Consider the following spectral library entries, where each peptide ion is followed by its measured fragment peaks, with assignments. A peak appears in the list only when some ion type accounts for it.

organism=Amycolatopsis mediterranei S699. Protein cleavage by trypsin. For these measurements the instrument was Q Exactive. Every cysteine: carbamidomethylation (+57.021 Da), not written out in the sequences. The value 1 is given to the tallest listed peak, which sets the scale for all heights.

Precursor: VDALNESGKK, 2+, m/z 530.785
(84.0447 0.223) E-H2O immonium
(84.0811 0.168) K-NH3 immonium
(86.0968 0.265) L/I immonium
(129.1024 0.250) y1-H2O+
(130.0859 0.078) y1-NH3+
(147.1127 0.157) y1+
(187.1073 0.542) a2+
(215.1022 1.000) b2+
(258.1459 0.071) a3+
(273.1536 0.041) int. SGK
(275.2073 0.041) y2+
(286.1390 0.579) b3+
(332.2286 0.105) y3+
(419.2601 0.222) y4+
(423.7373 0.080) y8++
(522.2748 0.036) prec-NH3++
(548.3010 0.116) y5+
(645.3217 0.114) y6-NH3+
(662.3447 0.486) y6+
(775.4308 0.168) y7+
(846.4679 0.275) y8+
(961.4891 0.121) y9+
Chance of being right: 0.99